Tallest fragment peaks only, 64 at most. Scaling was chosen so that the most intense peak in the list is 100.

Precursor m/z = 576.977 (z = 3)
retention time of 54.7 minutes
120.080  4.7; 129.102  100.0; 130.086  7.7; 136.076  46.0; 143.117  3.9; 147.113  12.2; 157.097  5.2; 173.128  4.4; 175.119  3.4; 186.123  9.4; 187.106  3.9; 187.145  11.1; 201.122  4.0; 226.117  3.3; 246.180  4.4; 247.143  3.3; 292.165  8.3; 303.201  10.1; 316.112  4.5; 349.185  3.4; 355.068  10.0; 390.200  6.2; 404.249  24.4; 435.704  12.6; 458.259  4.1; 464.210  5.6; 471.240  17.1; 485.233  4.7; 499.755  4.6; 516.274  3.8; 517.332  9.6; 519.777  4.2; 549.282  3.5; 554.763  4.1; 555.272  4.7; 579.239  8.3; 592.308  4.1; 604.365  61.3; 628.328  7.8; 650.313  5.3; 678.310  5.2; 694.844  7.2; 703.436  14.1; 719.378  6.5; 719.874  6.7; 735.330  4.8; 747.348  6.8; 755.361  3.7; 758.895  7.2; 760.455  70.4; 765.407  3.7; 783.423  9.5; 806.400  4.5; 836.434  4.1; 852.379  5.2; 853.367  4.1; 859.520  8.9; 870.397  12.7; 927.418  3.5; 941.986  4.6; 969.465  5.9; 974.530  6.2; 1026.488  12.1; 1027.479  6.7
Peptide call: YKGKYDDVGVSITGVK - 0.99
Mods: none
Molecular formula: C78H125N19O25
Monoisotopic mass: 1727.9094 Da
Matched intensity: 73%
Bond coverage: 13 of 15
Protein: Glycine betaine ABC transporter glycine betaine-binding lipoprotein (BATR1942_20145, A0ABM5M467)
Protein positions: 258-273
Measured neutral mass: 1727.909 Da
Identified fragments: y1-H2O = 129.102; y1-NH3 = 130.086; Imm-Y = 136.076; y1 = 147.113; int VG = 157.097; int SI-CO = 173.128; int KG = 186.123; int VS = 187.106; int SI = 201.122; y2 = 246.180; b2 = 292.165; y3 = 303.201; b3 = 349.185; y4 = 404.249; b7(2+) = 435.704; int GKYD = 464.210; b8(2+) = 485.233; y5 = 517.332; b10-NH3(2+) = 554.763; y6 = 604.365; y7 = 703.436; y14(2+) = 719.378; y14(2+) isotope = 719.874; b6 = 755.361; y8 = 760.455; y15(2+) = 783.423; b7-H2O = 852.379; b7-NH3 = 853.367; y9 = 859.520; b7 = 870.397; b8 = 969.465; b9 = 1026.488

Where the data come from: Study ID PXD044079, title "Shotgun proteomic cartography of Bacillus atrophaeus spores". The biological source of the sample is Bacillus atrophaeus ATCC 9372. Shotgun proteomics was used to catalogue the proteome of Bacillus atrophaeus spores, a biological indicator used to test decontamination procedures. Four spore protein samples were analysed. The sample: strain: ATCC 9372; material: spores; extract: SDS-PAGE single band, trypsin digest. Protein cleavage by trypsin. Data acquired on Q Exactive HF.